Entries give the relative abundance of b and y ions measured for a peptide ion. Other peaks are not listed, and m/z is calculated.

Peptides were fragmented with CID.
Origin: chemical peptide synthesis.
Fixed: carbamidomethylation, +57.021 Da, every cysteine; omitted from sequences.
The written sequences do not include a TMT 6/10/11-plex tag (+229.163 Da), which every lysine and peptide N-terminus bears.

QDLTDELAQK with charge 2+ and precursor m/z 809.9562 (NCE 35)
BEGIN PEAKS
mz:358.229 ab:18 b1
mz:376.276 ab:34 y1
mz:473.256 ab:100 b2
mz:504.334 ab:29 y2
mz:575.371 ab:43 y3
mz:586.340 ab:28 b3
mz:687.387 ab:19 b4
mz:688.456 ab:34 y4
mz:802.414 ab:83 b5
mz:817.498 ab:58 y5
mz:931.457 ab:40 b6
mz:932.525 ab:31 y6
mz:1033.573 ab:31 y7
mz:1044.541 ab:27 b7
mz:1115.578 ab:32 b8
mz:1146.657 ab:77 y8
mz:1243.637 ab:28 b9
mz:1261.684 ab:36 y9
END PEAKS

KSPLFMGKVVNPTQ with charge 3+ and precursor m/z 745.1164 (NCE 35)
BEGIN PEAKS
mz:248.124 ab:2 y2
mz:294.218 ab:1 b1 2+
mz:337.734 ab:2 b2 2+
mz:345.177 ab:9 y3
mz:386.260 ab:2 b3 2+
mz:442.802 ab:4 b4 2+
mz:459.220 ab:5 y4
mz:516.336 ab:12 b5 2+
mz:558.288 ab:3 y5
mz:581.857 ab:9 b6 2+
mz:587.428 ab:4 b1
mz:601.842 ab:2 y9 2+
mz:610.367 ab:5 b7 2+
mz:657.357 ab:8 y6
mz:674.460 ab:4 b2
mz:675.376 ab:6 y10 2+
mz:731.918 ab:2 y11 2+
mz:771.513 ab:2 b3
mz:788.996 ab:14 b8 2+
mz:823.961 ab:4 y13 2+
mz:838.530 ab:20 b9 2+
mz:884.597 ab:2 b4
mz:888.065 ab:60 b10 2+
mz:945.086 ab:100 b11 2+
mz:993.612 ab:4 b12 2+
mz:1014.615 ab:1 y7
mz:1031.665 ab:4 b5
mz:1044.136 ab:22 b13 2+
mz:1071.636 ab:4 y8
mz:1162.706 ab:1 b6
mz:1202.677 ab:3 y9
END PEAKS

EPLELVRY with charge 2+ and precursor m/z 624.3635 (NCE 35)
BEGIN PEAKS
mz:338.182 ab:3 y2
mz:359.213 ab:62 b1
mz:437.251 ab:2 y3
mz:445.261 ab:2 y7 2+
mz:456.266 ab:2 b2
mz:533.827 ab:71 b7 2+
mz:550.335 ab:40 y4
mz:569.350 ab:11 b3
mz:679.377 ab:3 y5
mz:698.392 ab:57 b4
mz:792.461 ab:2 y6
mz:811.476 ab:32 b5
mz:889.514 ab:100 y7
mz:910.545 ab:20 b6
END PEAKS

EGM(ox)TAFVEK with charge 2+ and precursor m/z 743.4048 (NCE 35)
BEGIN PEAKS
mz:359.213 ab:37 b1
mz:376.276 ab:100 y1
mz:416.234 ab:17 b2
mz:505.318 ab:60 y2
mz:563.270 ab:19 b3
mz:564.302 ab:1 y8 2+
mz:604.387 ab:46 y3
mz:664.317 ab:29 b4
mz:735.354 ab:62 b5
mz:751.455 ab:51 y4
mz:822.492 ab:53 y5
mz:882.423 ab:27 b6
mz:923.540 ab:44 y6
mz:981.491 ab:36 b7
mz:1070.575 ab:9 y7
mz:1110.534 ab:74 b8
mz:1127.597 ab:41 y8
END PEAKS

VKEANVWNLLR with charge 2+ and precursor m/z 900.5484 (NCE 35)
BEGIN PEAKS
mz:288.203 ab:1 y2
mz:329.239 ab:6 b1
mz:401.287 ab:4 y3
mz:500.813 ab:8 b5 2+
mz:515.330 ab:6 y4
mz:550.347 ab:5 b6 2+
mz:557.804 ab:3 y9 2+
mz:643.387 ab:17 b7 2+
mz:686.497 ab:13 b2
mz:700.409 ab:100 b8 2+
mz:701.409 ab:15 y5
mz:736.433 ab:17 y10 2+
mz:756.951 ab:51 b9 2+
mz:800.478 ab:23 y6
mz:813.493 ab:47 b10 2+
mz:815.539 ab:31 b3
mz:914.521 ab:9 y7
mz:985.558 ab:34 y8
mz:1000.619 ab:11 b5
mz:1099.688 ab:24 b6
mz:1114.600 ab:19 y9
mz:1285.767 ab:15 b7
mz:1399.810 ab:9 b8
mz:1471.858 ab:34 y10
mz:1512.894 ab:11 b9
mz:1625.978 ab:43 b10
END PEAKS

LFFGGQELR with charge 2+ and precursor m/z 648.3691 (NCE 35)
BEGIN PEAKS
mz:288.203 ab:67 y2
mz:343.254 ab:28 b1
mz:417.246 ab:2 y3
mz:490.323 ab:28 b2
mz:602.326 ab:3 y5
mz:637.391 ab:20 b3
mz:659.347 ab:16 y6
mz:694.413 ab:12 b4
mz:751.434 ab:9 b5
mz:806.416 ab:25 y7
mz:879.493 ab:16 b6
mz:953.484 ab:56 y8
mz:1008.535 ab:100 b7
mz:1121.619 ab:20 b8
END PEAKS

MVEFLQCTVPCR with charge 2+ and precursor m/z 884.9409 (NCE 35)
BEGIN PEAKS
mz:335.150 ab:2 y2
mz:361.211 ab:47 b1
mz:432.202 ab:100 y3
mz:460.279 ab:32 b2
mz:531.271 ab:21 y4
mz:589.322 ab:78 b3
mz:590.784 ab:14 y9 2+
mz:632.318 ab:18 y5
mz:704.839 ab:2 y11 2+
mz:736.390 ab:61 b4
mz:792.349 ab:38 y6
mz:849.474 ab:44 b5
mz:920.408 ab:41 y7
mz:977.533 ab:43 b6
mz:1033.492 ab:36 y8
mz:1137.563 ab:20 b7
mz:1180.560 ab:80 y9
mz:1238.611 ab:31 b8
mz:1309.603 ab:74 y10
mz:1337.679 ab:65 b9
mz:1408.671 ab:79 y11
mz:1434.732 ab:1 b10
mz:1594.763 ab:11 b11
END PEAKS

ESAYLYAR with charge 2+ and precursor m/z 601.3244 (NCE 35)
BEGIN PEAKS
mz:175.119 ab:9 y1
mz:246.156 ab:5 y2
mz:359.213 ab:29 b1
mz:409.219 ab:8 y3
mz:446.245 ab:8 b2
mz:517.282 ab:18 b3
mz:522.303 ab:7 y4
mz:680.345 ab:57 b4
mz:685.367 ab:13 y5
mz:756.404 ab:16 y6
mz:793.429 ab:100 b5
mz:843.436 ab:63 y7
mz:956.493 ab:58 b6
mz:1027.530 ab:47 b7
END PEAKS

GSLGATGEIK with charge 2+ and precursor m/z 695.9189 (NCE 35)
BEGIN PEAKS
mz:287.192 ab:11 b1
mz:374.224 ab:37 b2
mz:376.276 ab:58 y1
mz:487.308 ab:35 b3
mz:489.360 ab:78 y2
mz:544.329 ab:41 b4
mz:615.366 ab:47 b5
mz:618.402 ab:21 y3
mz:675.424 ab:49 y4
mz:716.414 ab:26 b6
mz:773.435 ab:11 b7
mz:776.472 ab:56 y5
mz:847.509 ab:24 y6
mz:902.478 ab:100 b8
mz:904.530 ab:78 y7
mz:1015.562 ab:44 b9
mz:1017.614 ab:25 y8
mz:1104.646 ab:12 y9
END PEAKS

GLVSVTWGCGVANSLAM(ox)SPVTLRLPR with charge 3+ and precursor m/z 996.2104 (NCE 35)
BEGIN PEAKS
mz:499.344 ab:33 b3
mz:685.445 ab:33 b5
mz:786.492 ab:67 b6
mz:870.993 ab:33 y16 2+
mz:951.610 ab:67 y8
mz:972.572 ab:33 b7
mz:979.519 ab:67 y18 2+
mz:1101.070 ab:33 y20 2+
mz:1151.593 ab:67 y21 2+
mz:1244.644 ab:100 y23 2+
mz:1294.178 ab:67 y24 2+
mz:1406.756 ab:33 b25 2+
mz:1416.751 ab:67 b12
END PEAKS

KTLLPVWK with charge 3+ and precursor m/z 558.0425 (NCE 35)
BEGIN PEAKS
mz:294.218 ab:1 b1 2+
mz:331.215 ab:2 y3 2+
mz:344.742 ab:6 b2 2+
mz:376.276 ab:7 y1
mz:379.742 ab:14 y4 2+
mz:401.284 ab:43 b3 2+
mz:436.284 ab:4 y5 2+
mz:457.826 ab:100 b4 2+
mz:506.352 ab:10 b5 2+
mz:543.350 ab:5 y7 2+
mz:562.355 ab:15 y2
mz:648.926 ab:3 b7 2+
mz:661.423 ab:5 y3
mz:758.476 ab:70 y4
mz:801.560 ab:3 b3
mz:871.560 ab:5 y5
mz:914.644 ab:10 b4
END PEAKS